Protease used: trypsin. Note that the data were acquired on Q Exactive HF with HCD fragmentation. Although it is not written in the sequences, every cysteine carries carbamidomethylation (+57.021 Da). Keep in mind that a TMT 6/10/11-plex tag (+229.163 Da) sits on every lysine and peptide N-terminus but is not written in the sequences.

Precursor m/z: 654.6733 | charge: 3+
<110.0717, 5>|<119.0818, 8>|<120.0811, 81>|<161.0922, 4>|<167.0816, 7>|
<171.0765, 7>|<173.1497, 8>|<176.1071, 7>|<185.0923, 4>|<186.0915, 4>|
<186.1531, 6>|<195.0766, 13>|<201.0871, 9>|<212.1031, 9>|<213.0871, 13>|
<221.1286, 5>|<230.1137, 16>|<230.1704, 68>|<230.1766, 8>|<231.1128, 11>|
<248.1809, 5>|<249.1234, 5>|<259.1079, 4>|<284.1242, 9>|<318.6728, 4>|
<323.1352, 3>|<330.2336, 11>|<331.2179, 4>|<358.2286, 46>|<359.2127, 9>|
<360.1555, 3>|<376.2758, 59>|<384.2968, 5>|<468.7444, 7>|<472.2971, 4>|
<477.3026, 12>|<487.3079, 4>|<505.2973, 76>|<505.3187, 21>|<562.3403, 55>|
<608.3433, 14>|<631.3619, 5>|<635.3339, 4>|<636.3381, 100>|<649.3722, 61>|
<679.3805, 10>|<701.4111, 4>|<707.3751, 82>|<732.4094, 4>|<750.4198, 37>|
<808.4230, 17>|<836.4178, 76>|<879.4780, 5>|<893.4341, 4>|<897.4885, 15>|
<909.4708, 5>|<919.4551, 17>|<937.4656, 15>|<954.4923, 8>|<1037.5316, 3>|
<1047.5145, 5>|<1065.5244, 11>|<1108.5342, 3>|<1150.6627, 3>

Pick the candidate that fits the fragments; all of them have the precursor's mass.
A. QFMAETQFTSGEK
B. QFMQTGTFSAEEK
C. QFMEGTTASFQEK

A, sequence QFMAETQFTSGEK.

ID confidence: high, 99%
Peak identities: immonium F at 120.0811; AE internal at 201.0871; TQ-H2O internal at 212.1031; FT-CO internal at 221.1286; TQ internal at 230.1137; whole tag at 230.1704; FT-H2O internal at 231.1128; FT internal at 249.1234; a1 at 330.2336; b1 at 358.2286; y1 at 376.2758; a2 at 477.3026; y2-H2O at 487.3079; b2 at 505.2973; y2 at 505.3187; y3 at 562.3403; a3 at 608.3433; y4-H2O at 631.3619; b3 at 636.3381; y4 at 649.3722; a4 at 679.3805; b4 at 707.3751; y5-H2O at 732.4094; y5 at 750.4198; a5 at 808.4230; b5 at 836.4178; y6-H2O at 879.4780; y6 at 897.4885; a6 at 909.4708; b6-H2O at 919.4551; b6 at 937.4656; a7 at 1037.5316; b7-H2O at 1047.5145; b7 at 1065.5244